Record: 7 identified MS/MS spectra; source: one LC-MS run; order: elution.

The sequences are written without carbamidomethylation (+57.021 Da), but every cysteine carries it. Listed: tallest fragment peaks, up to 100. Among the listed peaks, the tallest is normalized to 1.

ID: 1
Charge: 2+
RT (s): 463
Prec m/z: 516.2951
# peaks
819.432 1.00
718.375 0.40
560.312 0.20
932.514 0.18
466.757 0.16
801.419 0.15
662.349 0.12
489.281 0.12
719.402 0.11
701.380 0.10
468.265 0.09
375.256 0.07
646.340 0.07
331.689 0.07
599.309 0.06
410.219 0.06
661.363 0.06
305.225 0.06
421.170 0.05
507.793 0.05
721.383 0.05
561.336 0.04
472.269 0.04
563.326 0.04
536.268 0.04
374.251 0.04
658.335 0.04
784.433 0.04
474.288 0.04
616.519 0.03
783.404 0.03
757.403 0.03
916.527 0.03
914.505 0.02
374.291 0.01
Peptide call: VITGTADAKR (99%)
Modified residues: none | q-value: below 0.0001 | Measured neutral mass: 1030.576 Da
Peak identities: y8 at 819.43; y7 at 718.38; y5 at 560.31; y9 at 932.51; y9(2+) at 466.76; y8-H2O at 801.42; y4 at 489.28; y8(2+) at 410.22; y6 at 661.36; b5 at 472.27; y3 at 374.25; b7 at 658.34; y9-H2O at 914.51

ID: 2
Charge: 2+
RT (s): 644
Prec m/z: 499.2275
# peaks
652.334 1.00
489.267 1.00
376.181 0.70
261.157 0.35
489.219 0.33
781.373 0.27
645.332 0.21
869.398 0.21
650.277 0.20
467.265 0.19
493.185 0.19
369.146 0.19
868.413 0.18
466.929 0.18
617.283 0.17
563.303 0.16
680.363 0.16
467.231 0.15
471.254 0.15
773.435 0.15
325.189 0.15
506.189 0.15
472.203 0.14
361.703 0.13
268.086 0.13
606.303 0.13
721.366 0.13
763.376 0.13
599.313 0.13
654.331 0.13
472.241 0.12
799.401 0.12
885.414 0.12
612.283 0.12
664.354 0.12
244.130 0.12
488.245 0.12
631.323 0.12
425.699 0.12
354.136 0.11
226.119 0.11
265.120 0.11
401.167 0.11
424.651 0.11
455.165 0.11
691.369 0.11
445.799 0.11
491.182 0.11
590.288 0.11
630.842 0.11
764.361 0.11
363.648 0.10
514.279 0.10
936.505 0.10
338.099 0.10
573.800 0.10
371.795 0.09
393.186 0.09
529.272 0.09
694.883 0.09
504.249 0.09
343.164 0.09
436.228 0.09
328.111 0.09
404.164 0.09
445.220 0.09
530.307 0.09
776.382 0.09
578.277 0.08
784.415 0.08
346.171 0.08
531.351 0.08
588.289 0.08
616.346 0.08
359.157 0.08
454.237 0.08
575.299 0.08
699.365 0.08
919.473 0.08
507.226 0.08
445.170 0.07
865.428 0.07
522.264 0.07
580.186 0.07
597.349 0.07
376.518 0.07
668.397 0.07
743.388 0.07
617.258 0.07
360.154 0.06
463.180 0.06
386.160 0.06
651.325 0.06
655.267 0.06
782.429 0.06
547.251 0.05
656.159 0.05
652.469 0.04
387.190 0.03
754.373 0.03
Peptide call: ESEYIDNK (99%)
Modified residues: none | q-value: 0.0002 | Measured neutral mass: 996.440 Da
Peak identities: y5 at 652.33; y4 at 489.27; y3 at 376.18; y2 at 261.16; y6 at 781.37; y7 at 868.41; y4-H2O at 471.25; y6-H2O at 763.38; y4-NH3 at 472.24; y2-NH3 at 244.13; y7-H2O(2+) at 425.70; b4-H2O at 491.18; y6-NH3 at 764.36; int IDN at 343.16; b3-H2O at 328.11; y3-NH3 at 359.16

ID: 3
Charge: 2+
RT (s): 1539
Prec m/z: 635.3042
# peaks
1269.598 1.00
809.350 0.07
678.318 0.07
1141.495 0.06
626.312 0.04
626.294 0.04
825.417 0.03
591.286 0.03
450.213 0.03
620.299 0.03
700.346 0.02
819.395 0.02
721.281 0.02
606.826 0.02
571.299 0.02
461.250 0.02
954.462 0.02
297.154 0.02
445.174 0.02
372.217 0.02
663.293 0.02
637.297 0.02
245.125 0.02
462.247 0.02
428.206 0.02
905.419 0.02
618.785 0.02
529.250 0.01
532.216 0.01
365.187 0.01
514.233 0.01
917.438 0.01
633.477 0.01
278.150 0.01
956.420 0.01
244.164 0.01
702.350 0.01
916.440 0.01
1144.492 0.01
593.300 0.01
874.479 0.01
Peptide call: KGQFMSPESMK (99%)
Modified residues: none | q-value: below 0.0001 | Measured neutral mass: 1268.594 Da
Peak identities: precursor at 1269.60; y7 at 809.35; y6 at 678.32; y10 at 1141.50; precursor-H2O(2+) at 626.29; y5 at 591.29; b4 at 461.25; b3-NH3 at 297.15; b8 at 905.42; y3 at 365.19; y2 at 278.15; y8 at 956.42

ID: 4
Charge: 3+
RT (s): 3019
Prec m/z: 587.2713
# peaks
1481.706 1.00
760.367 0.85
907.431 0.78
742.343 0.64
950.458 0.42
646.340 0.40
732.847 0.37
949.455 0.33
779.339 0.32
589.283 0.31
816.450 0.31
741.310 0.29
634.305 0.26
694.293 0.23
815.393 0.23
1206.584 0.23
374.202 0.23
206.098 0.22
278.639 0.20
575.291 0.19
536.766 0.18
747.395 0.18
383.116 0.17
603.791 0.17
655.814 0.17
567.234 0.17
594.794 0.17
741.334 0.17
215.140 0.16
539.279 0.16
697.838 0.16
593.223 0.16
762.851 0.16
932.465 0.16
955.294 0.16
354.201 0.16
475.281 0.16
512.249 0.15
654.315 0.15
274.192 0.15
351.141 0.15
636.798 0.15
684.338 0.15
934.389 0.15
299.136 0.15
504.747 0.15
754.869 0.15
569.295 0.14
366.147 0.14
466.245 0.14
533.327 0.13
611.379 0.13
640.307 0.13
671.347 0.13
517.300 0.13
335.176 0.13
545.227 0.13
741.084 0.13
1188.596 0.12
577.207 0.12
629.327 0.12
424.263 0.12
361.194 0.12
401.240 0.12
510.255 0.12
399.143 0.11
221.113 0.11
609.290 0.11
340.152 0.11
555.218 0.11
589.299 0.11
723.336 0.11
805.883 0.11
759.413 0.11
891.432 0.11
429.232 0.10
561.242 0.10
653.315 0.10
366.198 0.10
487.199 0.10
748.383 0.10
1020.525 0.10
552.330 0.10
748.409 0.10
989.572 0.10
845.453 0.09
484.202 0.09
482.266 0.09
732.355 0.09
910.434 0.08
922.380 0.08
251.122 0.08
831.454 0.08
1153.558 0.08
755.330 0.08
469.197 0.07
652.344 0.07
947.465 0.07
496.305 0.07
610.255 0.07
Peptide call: MFSSTGELFGNGDRNK (99%)
Modified residues: none | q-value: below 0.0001 | Protein: Kdo domain containing protein (SAMN05444388_105263, A0A1M5P7I4) | Residues: 22-37 | Measured neutral mass: 1758.792 Da
Peak identities: y14 at 1481.71; y7 at 760.37; y8 at 907.43; y14-NH3(2+) at 732.85; y11 at 1206.58; y10(2+) at 575.29; y11(2+) at 603.79; y11-H2O(2+) at 594.79; b14-H2O(2+) at 741.33; y13(2+) at 697.84; y12(2+) at 654.32; b3 at 366.15; y11-H2O at 1188.60; y5 at 589.30; y15-H2O(2+) at 805.88; y9 at 1020.53; y14-H2O(2+) at 732.36; a2 at 251.12

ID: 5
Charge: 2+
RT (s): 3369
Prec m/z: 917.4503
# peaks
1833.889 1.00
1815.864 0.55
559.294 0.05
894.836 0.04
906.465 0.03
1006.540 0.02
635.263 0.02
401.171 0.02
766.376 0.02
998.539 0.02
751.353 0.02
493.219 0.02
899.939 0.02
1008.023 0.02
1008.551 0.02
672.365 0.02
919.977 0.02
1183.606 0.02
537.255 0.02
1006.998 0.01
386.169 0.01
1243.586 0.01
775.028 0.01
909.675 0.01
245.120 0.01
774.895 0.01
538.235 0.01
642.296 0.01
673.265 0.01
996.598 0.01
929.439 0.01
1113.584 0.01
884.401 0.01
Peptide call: QGTNHNLYFSLPAESR (90%)
Modified residues: none | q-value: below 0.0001 | Protein: Phosphate-selective porin O and P (SAMN05444388_10386, A0A1M5KI88) | Residues: 266-281 | Measured neutral mass: 1832.886 Da
Peak identities: precursor at 1833.89; y8 at 906.47; y6 at 672.37; y2-NH3 at 245.12; b5 at 538.24

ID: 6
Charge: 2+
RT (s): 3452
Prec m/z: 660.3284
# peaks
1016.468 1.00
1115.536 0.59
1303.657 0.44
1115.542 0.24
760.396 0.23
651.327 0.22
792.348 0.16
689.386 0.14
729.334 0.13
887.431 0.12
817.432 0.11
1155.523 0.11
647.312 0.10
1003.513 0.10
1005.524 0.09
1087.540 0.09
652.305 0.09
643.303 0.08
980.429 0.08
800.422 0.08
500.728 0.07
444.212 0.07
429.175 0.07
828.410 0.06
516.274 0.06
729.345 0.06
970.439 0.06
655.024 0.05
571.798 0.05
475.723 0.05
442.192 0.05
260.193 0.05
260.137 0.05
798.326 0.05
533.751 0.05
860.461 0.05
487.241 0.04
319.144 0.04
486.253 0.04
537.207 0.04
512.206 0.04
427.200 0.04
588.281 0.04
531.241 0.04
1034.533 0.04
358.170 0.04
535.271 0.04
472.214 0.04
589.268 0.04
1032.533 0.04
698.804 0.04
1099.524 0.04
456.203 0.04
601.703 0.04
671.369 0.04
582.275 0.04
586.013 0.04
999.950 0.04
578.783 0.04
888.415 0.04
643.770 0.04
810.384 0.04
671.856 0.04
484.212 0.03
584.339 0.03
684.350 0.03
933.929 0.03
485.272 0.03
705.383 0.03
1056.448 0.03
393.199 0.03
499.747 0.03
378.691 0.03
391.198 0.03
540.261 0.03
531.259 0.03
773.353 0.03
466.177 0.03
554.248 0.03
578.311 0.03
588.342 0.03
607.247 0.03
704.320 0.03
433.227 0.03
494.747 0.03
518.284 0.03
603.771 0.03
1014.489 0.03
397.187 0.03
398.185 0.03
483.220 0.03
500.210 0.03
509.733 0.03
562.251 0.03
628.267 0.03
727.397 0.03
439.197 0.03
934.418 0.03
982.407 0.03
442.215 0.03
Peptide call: TWDKNLEEVVS (90%)
Modified residues: none | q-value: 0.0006 | Protein: ATP-dependent zinc metalloprotease FtsH (ftsH, A5FGN4) | Residues: 631-641 | Measured neutral mass: 1318.642 Da
Peak identities: b8 at 1016.47; b9 at 1115.54; precursor-H2O(2+) at 651.33; b7 at 887.43; a9 at 1087.54; b7(2+) at 444.21; a2 at 260.14; int DKN at 358.17; y9 at 1032.53; int KNLE at 485.27; b4 at 531.26; y4 at 433.23; b5-NH3 at 628.27

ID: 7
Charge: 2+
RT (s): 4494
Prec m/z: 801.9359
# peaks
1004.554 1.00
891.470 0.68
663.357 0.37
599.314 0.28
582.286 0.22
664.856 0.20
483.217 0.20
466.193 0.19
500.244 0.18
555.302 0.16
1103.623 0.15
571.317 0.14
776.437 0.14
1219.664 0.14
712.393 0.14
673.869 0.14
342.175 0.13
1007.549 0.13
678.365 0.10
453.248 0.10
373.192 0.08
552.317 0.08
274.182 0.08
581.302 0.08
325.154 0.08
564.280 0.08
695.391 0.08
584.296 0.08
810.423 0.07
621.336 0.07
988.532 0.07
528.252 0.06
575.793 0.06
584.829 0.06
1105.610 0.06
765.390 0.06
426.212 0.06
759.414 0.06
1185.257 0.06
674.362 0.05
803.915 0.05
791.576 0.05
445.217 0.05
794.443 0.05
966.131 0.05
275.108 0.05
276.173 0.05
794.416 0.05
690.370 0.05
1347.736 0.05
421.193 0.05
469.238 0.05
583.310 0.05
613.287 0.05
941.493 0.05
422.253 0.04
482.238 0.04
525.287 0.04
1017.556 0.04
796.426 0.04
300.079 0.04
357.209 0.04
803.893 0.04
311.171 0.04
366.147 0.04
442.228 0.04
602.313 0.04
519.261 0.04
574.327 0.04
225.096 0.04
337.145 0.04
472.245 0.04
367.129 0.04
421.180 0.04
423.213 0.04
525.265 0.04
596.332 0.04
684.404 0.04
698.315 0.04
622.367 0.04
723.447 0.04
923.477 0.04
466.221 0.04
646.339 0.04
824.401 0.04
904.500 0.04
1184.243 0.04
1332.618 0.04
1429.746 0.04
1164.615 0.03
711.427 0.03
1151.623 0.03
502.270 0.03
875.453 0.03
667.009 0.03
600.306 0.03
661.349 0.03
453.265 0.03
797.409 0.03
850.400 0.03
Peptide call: GTVQNVLDLNQFVR (90%)
Modified residues: none | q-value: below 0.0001 | Measured neutral mass: 1601.857 Da
Peak identities: y8 at 1004.55; y7 at 891.47; y5 at 663.36; b6 at 599.31; b6-NH3 at 582.29; y11-NH3(2+) at 664.86; b5-NH3 at 483.22; b5 at 500.24; y9 at 1103.62; a6 at 571.32; y6 at 776.44; b7 at 712.39; int VQN at 342.18; y9(2+) at 552.32; y2 at 274.18; b6-H2O at 581.30; y6-NH3 at 759.41; b5-H2O at 482.24; int NVLD at 442.23; a7 at 684.40; b9-NH3 at 923.48; y5-NH3 at 646.34; b11-H2O at 1164.62

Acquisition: The biological material was derived from Flavobacterium johnsoniae. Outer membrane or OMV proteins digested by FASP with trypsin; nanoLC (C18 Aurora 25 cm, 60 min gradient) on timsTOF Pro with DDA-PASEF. Conditions of this sample: medium: CYE medium. Proteolysis was carried out with trypsin. For these measurements the instrument was timsTOF Pro.